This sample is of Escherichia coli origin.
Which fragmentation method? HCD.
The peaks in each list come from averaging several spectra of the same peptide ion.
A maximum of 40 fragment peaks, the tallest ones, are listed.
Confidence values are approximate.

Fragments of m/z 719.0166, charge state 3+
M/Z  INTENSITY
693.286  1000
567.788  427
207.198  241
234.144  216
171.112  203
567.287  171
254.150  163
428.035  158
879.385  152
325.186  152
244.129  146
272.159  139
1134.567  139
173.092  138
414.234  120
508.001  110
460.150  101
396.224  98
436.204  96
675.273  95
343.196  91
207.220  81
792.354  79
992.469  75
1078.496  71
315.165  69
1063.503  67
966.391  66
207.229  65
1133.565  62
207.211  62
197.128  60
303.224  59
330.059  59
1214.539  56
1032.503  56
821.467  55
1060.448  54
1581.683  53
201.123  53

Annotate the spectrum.
234.144 = y2 +SK, 436.204 = y4 +SD, 693.286 = y6 +PC[Carbamidomethyl], 792.354 = y7 +V, 879.385 = y8 +S, 992.469 = y9 +L, 1063.503 = y10 +A, 171.112 = b2 +AV, 675.273 = y6-18, 254.150 = b3-98, 325.186 = b4-98, 396.224 = b5-98, 197.128 = int. VP, 201.123 = int. LS, 272.159 = int. ALS, 460.150 = int. PC[Carbamidomethyl]SD

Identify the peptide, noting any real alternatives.
AVT[Phospho]AAVEELKALSVPC[Carbamidomethyl]SDSK
Reliability: 90%
Alternatives: AVTAAVEELKALS[Phospho]VPC[Carbamidomethyl]SDSK [5%]